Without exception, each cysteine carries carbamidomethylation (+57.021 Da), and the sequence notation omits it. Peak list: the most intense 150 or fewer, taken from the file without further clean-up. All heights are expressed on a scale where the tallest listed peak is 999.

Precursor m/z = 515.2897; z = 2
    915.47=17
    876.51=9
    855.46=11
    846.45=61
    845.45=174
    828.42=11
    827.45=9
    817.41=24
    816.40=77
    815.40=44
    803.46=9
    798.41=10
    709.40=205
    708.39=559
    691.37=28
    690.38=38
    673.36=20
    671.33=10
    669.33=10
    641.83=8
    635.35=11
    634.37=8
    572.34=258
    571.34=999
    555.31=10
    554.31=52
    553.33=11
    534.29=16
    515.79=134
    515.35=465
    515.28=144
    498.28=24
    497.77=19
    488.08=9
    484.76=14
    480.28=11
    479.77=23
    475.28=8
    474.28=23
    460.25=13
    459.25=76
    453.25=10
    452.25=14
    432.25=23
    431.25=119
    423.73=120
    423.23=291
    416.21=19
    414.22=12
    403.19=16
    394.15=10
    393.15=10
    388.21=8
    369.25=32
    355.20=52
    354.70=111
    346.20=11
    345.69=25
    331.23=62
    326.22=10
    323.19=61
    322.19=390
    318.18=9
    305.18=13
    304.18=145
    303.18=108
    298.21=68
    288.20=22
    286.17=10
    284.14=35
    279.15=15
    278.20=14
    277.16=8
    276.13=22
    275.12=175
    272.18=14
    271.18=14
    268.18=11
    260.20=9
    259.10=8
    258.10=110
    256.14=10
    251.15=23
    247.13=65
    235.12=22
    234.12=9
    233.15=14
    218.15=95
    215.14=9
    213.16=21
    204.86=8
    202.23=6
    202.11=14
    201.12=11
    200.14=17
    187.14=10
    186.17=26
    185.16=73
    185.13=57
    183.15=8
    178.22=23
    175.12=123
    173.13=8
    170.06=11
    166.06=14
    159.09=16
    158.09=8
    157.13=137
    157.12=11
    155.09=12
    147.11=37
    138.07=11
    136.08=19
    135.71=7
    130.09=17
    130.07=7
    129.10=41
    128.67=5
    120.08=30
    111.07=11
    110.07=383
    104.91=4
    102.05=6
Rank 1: AIHHPWIR (confident, 99%)
Mods: none
Calculated monoisotopic mass: 1028.5668 Da
Mass error: -1.9 ppm
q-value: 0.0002
Precursor neutral mass: 1028.565 Da
Termini: one end was not made by the enzyme
Assignments: 175.12 -> y1; 288.20 -> y2; 474.28 -> y3; 571.34 -> y4; 286.17 -> y4^2; 708.39 -> y5; 354.70 -> y5^2; 845.45 -> y6; 423.23 -> y6^2; 479.77 -> y7^2; 185.13 -> b2; 322.19 -> b3; 459.25 -> b4; 855.46 -> b7; 158.09 -> y1-NH3; 271.18 -> y2-NH3; 553.33 -> y4-H2O; 554.31 -> y4-NH3; 691.37 -> y5-NH3; 828.42 -> y6-NH3; 304.18 -> b3-H2O; 157.13 -> a2; 431.25 -> a4; 235.12 -> int(HP); 247.13 -> int(HH-CO); 251.15 -> int(IH); 256.14 -> int(PW-CO); 275.12 -> int(HH); 284.14 -> int(PW); 388.21 -> int(IHH); 110.07 -> immonium H; 159.09 -> immonium W; 111.07 -> immonium H+i; 276.13 -> int(HH)+i; 305.18 -> b3-H2O+i; 323.19 -> b3+i; 355.20 -> y5^2+i; 423.73 -> y6^2+i; 432.25 -> a4+i; 460.25 -> b4+i; 475.28 -> y3+i; 480.28 -> y7^2+i; 555.31 -> y4-NH3+i; 572.34 -> y4+i; 709.40 -> y5+i; 846.45 -> y6+i

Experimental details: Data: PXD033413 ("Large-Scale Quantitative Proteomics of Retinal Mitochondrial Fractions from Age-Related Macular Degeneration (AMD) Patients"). Sampled organism(s): Homo sapiens. Sample details: material: retinal pigment epithelium, organelle-enriched fraction; clinical group: early AMD (Minnesota Grading System stage 2). Proteins were cut into peptides with trypsin. Measurements were performed with Orbitrap Fusion Lumos as the instrument.